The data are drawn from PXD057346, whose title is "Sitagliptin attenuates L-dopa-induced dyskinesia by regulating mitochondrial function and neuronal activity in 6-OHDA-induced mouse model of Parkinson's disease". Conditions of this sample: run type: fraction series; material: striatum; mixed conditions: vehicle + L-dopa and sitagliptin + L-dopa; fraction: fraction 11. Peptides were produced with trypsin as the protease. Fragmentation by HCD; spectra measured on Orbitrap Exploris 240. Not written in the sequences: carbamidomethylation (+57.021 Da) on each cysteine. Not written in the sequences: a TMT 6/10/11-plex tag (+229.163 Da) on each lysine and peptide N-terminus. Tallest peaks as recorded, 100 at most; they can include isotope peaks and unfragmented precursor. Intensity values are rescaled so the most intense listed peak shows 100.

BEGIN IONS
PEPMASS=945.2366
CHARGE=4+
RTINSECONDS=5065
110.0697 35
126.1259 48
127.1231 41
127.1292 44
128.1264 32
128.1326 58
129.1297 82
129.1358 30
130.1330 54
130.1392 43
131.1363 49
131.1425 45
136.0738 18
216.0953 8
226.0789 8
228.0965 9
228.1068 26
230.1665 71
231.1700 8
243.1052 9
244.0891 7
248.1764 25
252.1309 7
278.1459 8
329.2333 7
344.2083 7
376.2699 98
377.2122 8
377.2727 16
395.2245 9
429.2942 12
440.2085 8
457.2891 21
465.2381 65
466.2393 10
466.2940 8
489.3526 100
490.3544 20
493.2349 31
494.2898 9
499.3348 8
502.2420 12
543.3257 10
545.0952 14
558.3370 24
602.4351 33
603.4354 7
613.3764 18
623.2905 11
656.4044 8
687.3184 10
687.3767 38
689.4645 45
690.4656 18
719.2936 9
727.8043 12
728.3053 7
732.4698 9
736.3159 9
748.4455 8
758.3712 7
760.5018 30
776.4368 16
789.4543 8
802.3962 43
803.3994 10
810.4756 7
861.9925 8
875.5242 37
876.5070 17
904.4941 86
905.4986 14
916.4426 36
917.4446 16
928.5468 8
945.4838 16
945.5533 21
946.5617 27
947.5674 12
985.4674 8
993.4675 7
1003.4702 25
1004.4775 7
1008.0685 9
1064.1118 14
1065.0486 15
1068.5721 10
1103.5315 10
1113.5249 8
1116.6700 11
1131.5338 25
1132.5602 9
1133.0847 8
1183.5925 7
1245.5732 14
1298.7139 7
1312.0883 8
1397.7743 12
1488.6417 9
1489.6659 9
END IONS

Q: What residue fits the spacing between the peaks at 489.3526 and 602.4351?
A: That is a gap of 113.0825, so it matches leucine or isoleucine (L/I) (residue mass 113.0841).

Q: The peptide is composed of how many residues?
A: Residues: 28.

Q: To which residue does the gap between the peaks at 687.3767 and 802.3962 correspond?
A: It works out to 115.0195, which fits aspartate (D) (residue mass 115.0269).

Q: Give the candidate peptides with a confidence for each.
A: NLTEDNSQNQDVIAKM(ox)EEQGLADASLLK - confident

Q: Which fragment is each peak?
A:
reporter ion	126.1259
reporter ion	127.1231
reporter ion	127.1292
reporter ion	128.1264
reporter ion	128.1326
reporter ion	129.1297
reporter ion	129.1358
reporter ion	130.1330
reporter ion	130.1392
reporter ion	131.1363
reporter ion	131.1425
tag ion	230.1665
tag ion 13C	231.1700
b1+	344.2083
y1+	376.2699
y1+ 13C	377.2727
a2+	429.2942
b2+	457.2891
y2+	489.3526
y2+ 13C	490.3544
b3+	558.3370
y3+	602.4351
y3+ 13C	603.4354
b4+	687.3767
y4+	689.4645
y4+ 13C	690.4656
y5+	760.5018
b5+	802.3962
b5+ 13C	803.3994
y6+	875.5242
b6+	916.4426
b6+ 13C	917.4446
y7-H2O+	928.5468
b7-H2O+	985.4674
b7+	1003.4702
b7+ 13C	1004.4775
b15++	1065.0486
a8+	1103.5315
b8-H2O+	1113.5249
y9+	1116.6700
b8+	1131.5338
b9+	1245.5732
b11+	1488.6417